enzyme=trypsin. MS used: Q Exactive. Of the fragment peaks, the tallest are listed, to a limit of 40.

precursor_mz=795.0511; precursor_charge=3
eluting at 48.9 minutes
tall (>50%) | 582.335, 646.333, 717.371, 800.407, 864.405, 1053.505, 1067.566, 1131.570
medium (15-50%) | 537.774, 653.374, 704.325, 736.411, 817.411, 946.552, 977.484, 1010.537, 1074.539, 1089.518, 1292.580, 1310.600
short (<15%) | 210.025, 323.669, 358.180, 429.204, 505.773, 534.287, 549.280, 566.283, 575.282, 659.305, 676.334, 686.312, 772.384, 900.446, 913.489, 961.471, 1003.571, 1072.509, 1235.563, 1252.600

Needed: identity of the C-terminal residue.
Arginine, R.

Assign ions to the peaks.
y5++ 323.669, int(PIM(+15.99)) 358.180, b4+ 429.204, y9-CH4SO++ 505.773, y10-CH4SO++ 534.287, y9++ 537.774, y4+ 549.280, y10++ 566.283, y5-CH4SO+ 582.335, y5+ 646.333, y6-CH4SO+ 653.374, y12++ 676.334, b6-H2O+ 686.312, b6+ 704.325, y6+ 717.371, y7-CH4SO+ 800.407, b7+ 817.411, y7+ 864.405, b8-H2O+ 900.446, y8-CH4SO+ 913.489, y8+ 977.484, y9-CH4SO+ 1010.537, y10-CH4SO+ 1067.566, b10-NH3+ 1072.509, y9+ 1074.539, b10+ 1089.518, y10+ 1131.570, b11-NH3+ 1235.563, b11+ 1252.600, b12-NH3+ 1292.580

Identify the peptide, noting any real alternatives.
LEGEFQITNGYGPIM(+15.99)APQVM(+15.99)R
Reliability: confident, 99%

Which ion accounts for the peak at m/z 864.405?
Ion: y7+. m/z: 864.405. Corresponds to the last 7 residues (MAPQVMR), charge 1+.